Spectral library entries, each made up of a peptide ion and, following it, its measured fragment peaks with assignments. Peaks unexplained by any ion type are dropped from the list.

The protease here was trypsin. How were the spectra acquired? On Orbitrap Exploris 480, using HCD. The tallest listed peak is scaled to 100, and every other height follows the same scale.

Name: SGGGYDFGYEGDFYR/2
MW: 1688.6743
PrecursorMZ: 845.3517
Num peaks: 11
120.0812 14 imm(F)
136.0762 37 imm(Y)
175.1196 23 y1
259.1046 18 b4
485.2529 21 y3
657.3019 28 y5
786.3441 30 y6
949.4078 25 y7
1006.4302 100 y8
1153.4994 56 y9
1268.5264 61 y10
Reliability: very high, 99%

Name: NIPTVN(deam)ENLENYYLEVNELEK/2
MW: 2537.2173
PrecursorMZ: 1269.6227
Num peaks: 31
147.1133 13 y1
171.1135 13 internal PT-CO
181.0979 29 internal PT-H2O
199.1085 27 internal PT
200.1401 74 a2
228.1352 31 b2
276.1564 16 y2
280.1666 33 internal PTV-H2O
298.1772 14 internal PTV
389.2410 16 y3
413.2047 39 internal PTVN(deam)
518.2844 10 y4
542.2476 18 internal PTVN(deam)E
632.3280 44 y5
656.2892 11 internal PTVN(deam)EN
731.3964 38 y6
769.3760 17 b7
860.4397 39 y7
973.5240 35 y8
1136.5873 43 y9
1147.5494 22 y19-NH3++
1156.0570 59 y19++
1156.5579 100 y19++ isotope
1299.6530 23 y10
1413.6964 37 y11
1542.7386 35 y12
1655.8218 12 y13
1656.8259 14 y13 isotope
1769.8674 15 y14
2013.9391 12 y16
2014.9377 17 y16 isotope
Reliability: high, 95%

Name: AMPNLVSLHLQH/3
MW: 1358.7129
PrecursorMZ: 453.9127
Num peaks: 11
110.0717 56 imm(H)
156.0773 48 y1
175.0906 100 a2
203.0855 19 b2
325.1881 28 internal PNL
386.5536 36 y10+++
530.8005 17 y9++
534.2803 16 y4
579.3271 31 y10++
734.3959 34 y6
833.4650 26 y7
Reliability: very high, 99%

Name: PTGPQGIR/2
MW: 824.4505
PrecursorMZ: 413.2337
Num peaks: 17
101.0713 14 imm(Q)
127.0870 12 internal GP-CO
155.0820 15 internal GP
171.1133 45 a2
175.1194 12 y1
181.0977 6 b2-H2O
199.1082 22 b2
226.1192 4 internal PQ
238.1192 10 b3-H2O
285.6722 15 y5++
345.2256 11 y3
473.2847 6 y4
570.3377 23 y5
610.3321 7 y6-NH3
627.3593 100 y6
710.3970 5 y7-H2O
728.4071 91 y7
Reliability: very high, 99%